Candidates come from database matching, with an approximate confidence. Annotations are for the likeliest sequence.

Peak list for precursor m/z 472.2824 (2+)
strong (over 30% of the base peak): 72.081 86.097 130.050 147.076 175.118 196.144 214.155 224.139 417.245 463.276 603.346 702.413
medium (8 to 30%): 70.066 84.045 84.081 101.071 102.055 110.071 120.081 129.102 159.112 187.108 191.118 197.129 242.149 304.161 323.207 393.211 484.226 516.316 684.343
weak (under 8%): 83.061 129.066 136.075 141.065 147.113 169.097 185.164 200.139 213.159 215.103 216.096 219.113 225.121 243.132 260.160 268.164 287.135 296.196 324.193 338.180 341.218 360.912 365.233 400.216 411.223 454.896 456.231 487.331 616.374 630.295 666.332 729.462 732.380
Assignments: 72.08 (immonium V) | 84.05 (immonium E-H2O) | 86.10 (immonium L/I) | 101.07 (a(1)) | 102.06 (immonium E) | 159.11 (int(VS-CO)) | 169.10 (int(VS-H2O)) | 175.12 (y(1)) | 185.16 (int(LV-CO)) | 187.11 (int(VS)) | 213.16 (int(LV)) | 214.16 (a(2)) | 224.14 (b(2)-H2O) | 225.12 (b(2)-NH3) | 242.15 (b(2)) | 243.13 (int(IE)) | 287.14 (y(2)-NH3) | 304.16 (y(2)) | 323.21 (b(3)-H2O) | 324.19 (b(3)-NH3) | 341.22 (b(3)) | 400.22 (y(3)-NH3) | 411.22 (b(4)-NH3) | 417.25 (y(3)) | 463.28 (parent-H2O^2) | 516.32 (y(4)) | 603.35 (y(5)) | 702.41 (y(6))
Best match: QLVSVIER
Chance of being right: 99%
PTMs: none
Molecular formula: C41H74N12O13
Mass error: +0.4 ppm
Backbone bonds with an ion: 6 of 7
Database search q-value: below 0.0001
Protein: FeS assembly protein SufD (BATR1942_14265, A0ABM5M137)
Position in protein: 427-434
Order taken from the database: Q1-L2

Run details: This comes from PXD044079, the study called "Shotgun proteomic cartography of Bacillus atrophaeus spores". Sampled organism(s): Bacillus atrophaeus ATCC 9372. The sample: strain: ATCC 9372; material: spores; extract: SDS-PAGE single band, trypsin digest. Cleavage enzyme: trypsin. The experiment used Q Exactive HF as its mass spectrometer.